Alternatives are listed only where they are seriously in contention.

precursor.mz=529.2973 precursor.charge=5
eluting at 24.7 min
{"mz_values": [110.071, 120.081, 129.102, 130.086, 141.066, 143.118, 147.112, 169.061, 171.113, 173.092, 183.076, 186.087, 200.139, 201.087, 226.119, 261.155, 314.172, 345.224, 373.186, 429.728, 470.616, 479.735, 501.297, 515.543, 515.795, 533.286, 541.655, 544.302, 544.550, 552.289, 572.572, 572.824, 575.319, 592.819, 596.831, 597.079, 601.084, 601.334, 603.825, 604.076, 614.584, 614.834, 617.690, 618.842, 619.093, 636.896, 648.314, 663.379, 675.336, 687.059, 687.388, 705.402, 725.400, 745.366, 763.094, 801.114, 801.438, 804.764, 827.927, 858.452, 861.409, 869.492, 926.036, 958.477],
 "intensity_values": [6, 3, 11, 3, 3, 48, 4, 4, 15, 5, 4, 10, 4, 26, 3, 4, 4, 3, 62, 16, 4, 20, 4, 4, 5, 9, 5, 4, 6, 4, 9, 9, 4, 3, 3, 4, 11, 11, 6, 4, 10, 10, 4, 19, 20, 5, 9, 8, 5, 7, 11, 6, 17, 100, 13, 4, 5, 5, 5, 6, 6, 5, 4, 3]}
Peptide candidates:
1. GLANLDAHLDAAAHYKRPVVVAVNK (near certain, 99%)
Modified residues: none; Calculated mass: 2641.4453 Da; Precursor error: +1.8 ppm; Explained intensity: 27%; Bond coverage: 13 of 24; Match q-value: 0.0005; Protein: Formate--tetrahydrofolate ligase (fhs, B2UN63); Organism: Akkermansia muciniphila
Interpreted peaks:
y1	147.112
y2	261.155
y11²⁺	636.896
y12³⁺	470.616
y15³⁺	541.655
y16²⁺	869.492
y17²⁺	926.036
y17³⁺	617.690
y18³⁺	663.379
y19³⁺	687.059
y20³⁺	725.400
y21³⁺	763.094
y22³⁺	801.114
b2	171.113
y1-H2O	129.102
y1-NH3	130.086
a2	143.118
imm. H	110.071
y19³⁺ iso1	687.388
Likely also present: EALPDGMGIR, charge 2, m/z 529.77; its peaks: b2 201.087, b3 314.172, y3 345.224, y5 533.286, y6 648.314, y7 745.366, y8 858.452

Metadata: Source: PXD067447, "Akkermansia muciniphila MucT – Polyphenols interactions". The sample was taken from Akkermansia muciniphila ATCC BAA-835. Sample conditions: strain: MucT (ATCC BAA-835); material: cells; medium: basal medium; treatment: vehicle control; time: 12 h. Peptides were produced with trypsin as the protease. The measurements used Orbitrap Exploris 480 as the mass spectrometer and HCD for fragmentation.